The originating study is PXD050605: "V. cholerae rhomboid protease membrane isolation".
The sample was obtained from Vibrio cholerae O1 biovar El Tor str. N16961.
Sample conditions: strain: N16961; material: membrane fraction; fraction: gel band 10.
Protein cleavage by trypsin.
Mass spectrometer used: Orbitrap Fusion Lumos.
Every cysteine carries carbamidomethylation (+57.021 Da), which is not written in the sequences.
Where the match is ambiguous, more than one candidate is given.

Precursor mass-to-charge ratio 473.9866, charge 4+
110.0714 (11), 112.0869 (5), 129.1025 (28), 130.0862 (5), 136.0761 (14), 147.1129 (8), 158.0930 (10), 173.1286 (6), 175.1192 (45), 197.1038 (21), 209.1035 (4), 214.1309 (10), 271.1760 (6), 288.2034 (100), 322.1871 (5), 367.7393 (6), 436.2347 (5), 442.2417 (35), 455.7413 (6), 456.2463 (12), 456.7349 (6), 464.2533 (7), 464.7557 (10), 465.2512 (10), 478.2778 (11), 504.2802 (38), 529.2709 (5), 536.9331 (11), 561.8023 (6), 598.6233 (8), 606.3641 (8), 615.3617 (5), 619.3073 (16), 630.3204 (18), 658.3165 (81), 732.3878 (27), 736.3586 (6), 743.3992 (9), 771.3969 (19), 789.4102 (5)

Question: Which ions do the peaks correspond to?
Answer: 175.12 is y1 +R, 478.28 is y4 +GFV, 606.36 is y5 +K, 367.74 is y6²⁺ +K, 504.28 is y9²⁺ +SAD, 561.80 is y10²⁺ +D, 736.36 is y13²⁺ +DAY, 536.93 is y14³⁺ +H, 598.62 is y16³⁺ +GQ, 158.09 is y1-NH3, 129.10 is a2, 110.07 is Imm-H, 112.09 is Imm-R-NH3, 136.08 is Imm-Y

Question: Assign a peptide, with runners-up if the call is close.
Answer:
1. VGQHDAYDSADKKGFVR (firm)
Likely co-fragmented peptide: GRLDSELR/2 at m/z 473.26, with 214.13 is b2, 288.20 is y2, 442.24 is b4, 529.27 is b5, 619.31 is y5, 658.32 is b6, 732.39 is y6, 771.40 is b7